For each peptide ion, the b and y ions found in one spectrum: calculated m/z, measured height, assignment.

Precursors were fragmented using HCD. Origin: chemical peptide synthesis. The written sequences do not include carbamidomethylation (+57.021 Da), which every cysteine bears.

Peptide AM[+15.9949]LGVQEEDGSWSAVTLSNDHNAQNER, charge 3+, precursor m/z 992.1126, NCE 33
- 175.119 = 100 = y1
- 219.080 = 54 = b2
- 389.185 = 40 = b4
- 434.705 = 23 = y7^2+
- 592.756 = 31 = y10^2+
- 731.343 = 32 = y6
- 868.402 = 49 = y7
- 983.429 = 36 = y8
- 1097.472 = 26 = y9
- 1115.491 = 43 = y20^2+
- 1184.504 = 78 = y10
- 1322.087 = 32 = y24^2+
- 1398.636 = 93 = y12
- 1497.704 = 38 = y13

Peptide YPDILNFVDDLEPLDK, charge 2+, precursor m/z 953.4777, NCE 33
- 147.113 = 7 = y1
- 261.123 = 7 = b2
- 262.140 = 24 = y2
- 375.224 = 7 = y3
- 376.150 = 45 = b3
- 472.277 = 100 = y4
- 489.234 = 15 = b4
- 522.266 = 2 = y9^2+
- 601.319 = 9 = y5
- 602.318 = 6 = b5
- 714.403 = 9 = y6
- 716.361 = 4 = b6
- 829.430 = 9 = y7
- 863.430 = 5 = b7
- 871.946 = 2 = y15^2+
- 944.457 = 15 = y8
- 962.498 = 2 = b8
- 1043.526 = 17 = y9
- 1077.525 = 2 = b9
- 1190.594 = 14 = y10
- 1192.552 = 5 = b10
- 1304.637 = 21 = y11
- 1305.636 = 12 = b11
- 1417.721 = 16 = y12
- 1434.679 = 2 = b12
- 1530.805 = 2 = y13
- 1645.832 = 5 = y14
- 1742.885 = 1 = y15

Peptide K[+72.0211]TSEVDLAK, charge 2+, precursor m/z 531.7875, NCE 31
- 147.113 = 36 = y1
- 218.150 = 19 = y2
- 273.168 = 2 = y5^2+
- 302.171 = 29 = b2
- 309.161 = 1 = b5^2+
- 331.234 = 9 = y3
- 366.674 = 1 = b6^2+
- 381.206 = 1 = y7^2+
- 389.203 = 7 = b3
- 446.261 = 17 = y4
- 518.246 = 3 = b4
- 545.329 = 20 = y5
- 617.314 = 2 = b5
- 674.372 = 11 = y6
- 732.341 = 6 = b6
- 761.404 = 100 = y7
- 845.425 = 1 = b7
- 862.452 = 38 = y8
- 916.462 = 6 = b8

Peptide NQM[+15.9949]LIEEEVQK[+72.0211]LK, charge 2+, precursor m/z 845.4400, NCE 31
- 147.113 = 41 = y1
- 243.109 = 100 = b2
- 260.197 = 25 = y2
- 390.144 = 63 = b3
- 460.313 = 36 = y3
- 503.228 = 30 = b4
- 588.372 = 41 = y4
- 616.312 = 16 = b5
- 687.440 = 20 = y5
- 745.355 = 4 = b6
- 788.419 = 1 = y12^2+
- 816.483 = 11 = y6
- 874.398 = 5 = b7
- 945.525 = 13 = y7
- 1003.440 = 3 = b8
- 1074.568 = 88 = y8
- 1102.509 = 2 = b9
- 1187.652 = 54 = y9
- 1230.567 = 1 = b10
- 1300.736 = 27 = y10
- 1447.771 = 11 = y11

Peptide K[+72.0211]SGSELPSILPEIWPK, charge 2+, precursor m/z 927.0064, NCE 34
- 147.113 = 23 = y1
- 244.166 = 31 = y2
- 288.155 = 17 = b2
- 345.177 = 19 = b3
- 430.245 = 28 = y3
- 432.209 = 8 = b4
- 561.251 = 11 = b5
- 674.336 = 9 = b6
- 769.424 = 49 = y6
- 882.508 = 16 = y7
- 1179.677 = 100 = y10
- 1292.761 = 12 = y11
- 1565.857 = 8 = y14

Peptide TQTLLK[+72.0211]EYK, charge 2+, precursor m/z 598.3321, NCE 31
- 147.113 = 22 = y1
- 230.114 = 91 = b2
- 310.176 = 26 = y2
- 331.161 = 24 = b3
- 376.713 = 1 = y5^2+
- 433.255 = 1 = y6^2+
- 439.219 = 18 = y3
- 444.245 = 6 = b4
- 557.329 = 2 = b5
- 639.335 = 53 = y4
- 752.419 = 56 = y5
- 757.445 = 1 = b6
- 865.503 = 40 = y6
- 966.551 = 100 = y7
- 1049.551 = 1 = b8
- 1094.609 = 2 = y8

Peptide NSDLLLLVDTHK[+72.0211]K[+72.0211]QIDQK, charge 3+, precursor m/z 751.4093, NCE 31
- 138.089 = 3 = y2^2+
- 147.113 = 25 = y1
- 202.082 = 100 = b2
- 275.171 = 18 = y2
- 316.174 = 38 = y5^2+
- 317.109 = 17 = b3
- 390.198 = 14 = y3
- 430.193 = 16 = b4
- 543.277 = 11 = b5
- 584.820 = 3 = y8^2+
- 611.327 = 4 = b11^2+
- 631.341 = 12 = y5
- 635.344 = 14 = y9^2+
- 656.361 = 3 = b6
- 692.857 = 3 = y10^2+
- 742.391 = 15 = y11^2+
- 798.933 = 13 = y12^2+
- 831.457 = 8 = y6
- 855.475 = 15 = y13^2+
- 912.017 = 9 = y14^2+
- 968.559 = 4 = y15^2+
- 989.528 = 2 = b16^2+
- 1026.073 = 4 = y16^2+
- 1031.573 = 4 = y7
- 1053.557 = 1 = b17^2+
- 1069.589 = 2 = y17^2+
- 1269.680 = 4 = y9
- 1384.707 = 3 = y10
- 1483.775 = 1 = y11
- 1596.859 = 1 = y12

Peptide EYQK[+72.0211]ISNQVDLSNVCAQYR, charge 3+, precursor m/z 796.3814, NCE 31
- 175.119 = 7 = y1
- 293.113 = 1 = b2
- 338.182 = 3 = y2
- 411.206 = 1 = b6^2+
- 421.172 = 1 = b3
- 455.714 = 1 = y7^2+
- 466.241 = 1 = y3
- 537.278 = 2 = y4
- 555.772 = 1 = y9^2+
- 621.288 = 3 = b4
- 639.304 = 1 = b10^2+
- 662.819 = 1 = y11^2+
- 734.372 = 3 = b5
- 796.384 = 100 = b13^2+
- 961.452 = 1 = b16^2+
- 1048.016 = 1 = y17^2+
- 1063.505 = 1 = b8
- 1277.601 = 1 = b10
- 1390.685 = 1 = b11

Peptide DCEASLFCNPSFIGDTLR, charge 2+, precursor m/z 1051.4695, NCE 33
- 175.119 = 20 = y1
- 276.065 = 34 = b2
- 288.203 = 6 = y2
- 389.251 = 42 = y3
- 405.107 = 35 = b3
- 476.145 = 17 = b4
- 504.278 = 4 = y4
- 561.299 = 42 = y5
- 563.177 = 8 = b5
- 674.383 = 25 = y6
- 676.261 = 6 = b6
- 821.452 = 10 = y7
- 823.329 = 3 = b7
- 908.484 = 11 = y8
- 1005.536 = 100 = y9
- 1119.579 = 44 = y10
- 1279.610 = 76 = y11
- 1426.678 = 92 = y12
- 1539.762 = 24 = y13
- 1626.794 = 28 = y14
- 1697.832 = 8 = y15

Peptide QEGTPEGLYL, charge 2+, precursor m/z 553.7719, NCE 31
- 132.102 = 49 = y1
- 258.108 = 9 = b2
- 295.165 = 100 = y2
- 315.130 = 5 = b3
- 416.178 = 13 = b4
- 513.230 = 3 = b5
- 642.273 = 5 = b6
- 691.366 = 7 = y6
- 699.294 = 41 = b7
- 792.414 = 1 = y7
- 812.378 = 36 = b8
- 975.442 = 26 = b9

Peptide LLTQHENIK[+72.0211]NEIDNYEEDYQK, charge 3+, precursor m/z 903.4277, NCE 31
- 147.113 = 74 = y1
- 227.175 = 48 = b2
- 275.171 = 40 = y2
- 328.223 = 8 = b3
- 418.717 = 13 = b7^2+
- 438.235 = 42 = y3
- 553.262 = 58 = y4
- 575.317 = 53 = b9^2+
- 593.341 = 29 = b5
- 632.338 = 11 = b10^2+
- 682.304 = 29 = y5
- 696.859 = 19 = b11^2+
- 722.383 = 41 = b6
- 810.915 = 6 = b13^2+
- 811.347 = 71 = y6
- 836.426 = 96 = b7
- 867.936 = 4 = b14^2+
- 949.510 = 100 = b8
- 974.410 = 54 = y7
- 1088.453 = 12 = y8
- 1149.626 = 49 = b9
- 1203.480 = 88 = y9
- 1263.669 = 4 = b10
- 1298.096 = 6 = y20^2+
- 1316.564 = 38 = y10
- 1392.712 = 28 = b11
- 1445.607 = 9 = y11
- 1559.650 = 15 = y12

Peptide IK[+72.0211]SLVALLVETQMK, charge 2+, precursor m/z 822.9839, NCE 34
- 147.113 = 15 = y1
- 278.153 = 13 = y2
- 314.207 = 98 = b2
- 401.239 = 99 = b3
- 406.212 = 16 = y3
- 507.260 = 60 = y4
- 514.324 = 13 = b4
- 566.326 = 5 = y10^2+
- 613.392 = 4 = b5
- 636.302 = 42 = y5
- 684.429 = 7 = b6
- 735.371 = 57 = y6
- 797.513 = 7 = b7
- 848.455 = 51 = y7
- 961.539 = 49 = y8
- 1032.576 = 97 = y9
- 1131.644 = 61 = y10
- 1244.728 = 25 = y11
- 1331.760 = 100 = y12
- 1531.876 = 5 = y13

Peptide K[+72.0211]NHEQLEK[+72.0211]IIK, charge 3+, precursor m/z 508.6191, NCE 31
- 147.113 = 100 = y1
- 187.144 = 12 = y3^2+
- 226.616 = 3 = b3^2+
- 260.197 = 42 = y2
- 291.138 = 11 = b4^2+
- 315.166 = 13 = b2
- 351.723 = 8 = y5^2+
- 355.167 = 38 = b5^2+
- 373.281 = 14 = y3
- 408.265 = 9 = y6^2+
- 452.225 = 26 = b3
- 476.230 = 11 = b7^2+
- 573.397 = 52 = y4
- 581.268 = 25 = b4
- 605.346 = 8 = y9^2+
- 662.367 = 9 = y10^2+
- 689.372 = 2 = b10^2+
- 702.440 = 46 = y5
- 709.326 = 44 = b5
- 815.524 = 18 = y6
- 822.410 = 19 = b6
- 943.582 = 4 = y7
- 951.453 = 12 = b7
- 1072.625 = 4 = y8
- 1151.569 = 4 = b8
- 1264.653 = 7 = b9

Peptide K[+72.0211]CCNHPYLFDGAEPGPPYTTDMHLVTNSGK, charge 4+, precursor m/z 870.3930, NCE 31
- 147.113 = 15 = y1
- 204.134 = 3 = y2
- 291.166 = 10 = y3
- 405.209 = 23 = y4
- 493.758 = 10 = y9^2+
- 506.257 = 25 = y5
- 554.271 = 47 = y15^3+
- 601.795 = 3 = y11^2+
- 605.325 = 24 = y6
- 605.630 = 28 = y17^3+
- 646.781 = 2 = b9^2+
- 652.319 = 7 = y12^2+
- 672.323 = 1 = y19^3+
- 704.295 = 6 = b10^2+
- 718.409 = 25 = y7
- 733.851 = 2 = y13^2+
- 768.324 = 8 = b12^2+
- 772.286 = 1 = b5
- 782.377 = 37 = y14^2+
- 830.904 = 91 = y15^2+
- 855.468 = 8 = y8
- 859.414 = 13 = y16^2+
- 870.744 = 16 = y24^3+
- 881.372 = 1 = b14^2+
- 907.941 = 100 = y17^2+
- 972.462 = 5 = y18^2+
- 986.509 = 4 = y9
- 1036.491 = 1 = y20^2+
- 1093.483 = 10 = y29^3+
- 1101.536 = 11 = y10
- 1202.583 = 37 = y11
- 1224.081 = 4 = y23^2+
- 1292.555 = 2 = b9
- 1303.631 = 10 = y12
- 1407.582 = 5 = b10
- 1466.694 = 5 = y13
- 1563.747 = 5 = y14
- 1761.736 = 1 = b14